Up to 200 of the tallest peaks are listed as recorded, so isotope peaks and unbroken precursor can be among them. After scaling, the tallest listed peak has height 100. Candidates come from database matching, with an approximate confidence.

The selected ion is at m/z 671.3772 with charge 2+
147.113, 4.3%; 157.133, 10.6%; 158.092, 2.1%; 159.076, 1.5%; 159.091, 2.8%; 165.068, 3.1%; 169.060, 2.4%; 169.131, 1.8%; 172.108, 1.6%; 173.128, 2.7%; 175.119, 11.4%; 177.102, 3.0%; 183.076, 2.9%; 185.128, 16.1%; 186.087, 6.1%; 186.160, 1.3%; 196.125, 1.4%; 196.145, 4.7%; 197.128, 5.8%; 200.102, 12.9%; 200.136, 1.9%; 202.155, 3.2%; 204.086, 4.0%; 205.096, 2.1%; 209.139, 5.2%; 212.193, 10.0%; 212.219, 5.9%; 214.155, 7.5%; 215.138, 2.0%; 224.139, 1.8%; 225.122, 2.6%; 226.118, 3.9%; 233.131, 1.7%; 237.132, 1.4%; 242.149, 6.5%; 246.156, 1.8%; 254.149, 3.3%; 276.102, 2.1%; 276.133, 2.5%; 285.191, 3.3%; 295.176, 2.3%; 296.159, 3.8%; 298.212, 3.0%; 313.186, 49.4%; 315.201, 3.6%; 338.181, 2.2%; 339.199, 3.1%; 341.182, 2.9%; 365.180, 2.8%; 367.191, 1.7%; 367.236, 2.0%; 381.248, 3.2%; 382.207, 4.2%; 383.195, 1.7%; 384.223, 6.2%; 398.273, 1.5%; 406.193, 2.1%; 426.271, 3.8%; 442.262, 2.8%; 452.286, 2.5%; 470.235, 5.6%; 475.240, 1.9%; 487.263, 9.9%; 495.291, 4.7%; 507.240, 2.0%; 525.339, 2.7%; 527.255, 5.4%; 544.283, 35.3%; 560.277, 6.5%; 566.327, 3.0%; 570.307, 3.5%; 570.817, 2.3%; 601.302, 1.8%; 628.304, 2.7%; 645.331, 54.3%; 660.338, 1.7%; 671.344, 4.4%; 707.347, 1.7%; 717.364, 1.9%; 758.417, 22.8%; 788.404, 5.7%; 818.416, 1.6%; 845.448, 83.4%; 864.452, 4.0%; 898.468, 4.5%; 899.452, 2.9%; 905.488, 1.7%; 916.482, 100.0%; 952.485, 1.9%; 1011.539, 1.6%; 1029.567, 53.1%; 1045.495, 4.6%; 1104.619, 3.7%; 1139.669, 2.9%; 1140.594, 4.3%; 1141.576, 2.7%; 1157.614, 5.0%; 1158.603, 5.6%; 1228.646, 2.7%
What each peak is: 175.119: y1 +R | 487.263: y4 +PQS | 544.283: y5 +G | 645.331: y6 +T | 758.417: y7 +I | 845.448: y8 +S | 916.482: y9 +A | 1029.567: y10 +L | 185.128: b2 +IA | 313.186: b3 +Q | 426.271: b4 +L | 158.092: y1-NH3 | 470.235: y4-NH3 | 527.255: y5-NH3 | 628.304: y6-NH3 | 898.468: y9-H2O | 899.452: y9-NH3 | 1140.594: y11-NH3 | 570.307: y11-H2O 2+ | 295.176: b3-H2O | 296.159: b3-NH3 | 566.327: b6-H2O | 157.133: a2 | 285.191: a3 | 398.273: a4 | 159.076: AS internal | 172.108: AQ-CO internal | 197.128: IT-H2O internal | 200.102: AQ internal | 214.155: QL-CO internal | 215.138: IT internal | 226.118: PQ internal | 242.149: QL internal | 384.223: AQLA internal
Potential peptides:
* IAQLASITGPQSR: 0.99
Calculated monoisotopic mass: 1340.7412 Da | Mass error: -1.0 ppm | Share of listed intensity explained: 73% | Protein: E1A-binding protein p400 (EP400, Q96L91) | Residues: 1606-1618 | Protein's organism: Homo sapiens | Measured neutral mass: 1340.740 Da | Order not fixed by the main ion series: I1-A2, P10-S12

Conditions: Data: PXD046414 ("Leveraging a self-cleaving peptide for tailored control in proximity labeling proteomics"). Organism: Homo sapiens. Sample details: material: cells; extract: streptavidin pull-down of biotinylated proteins. Digestion: trypsin. The experiment used Q Exactive HF as its mass spectrometer. These are deconvoluted peaks, so an ion of higher charge, the precursor included, can appear at its 1+ m/z.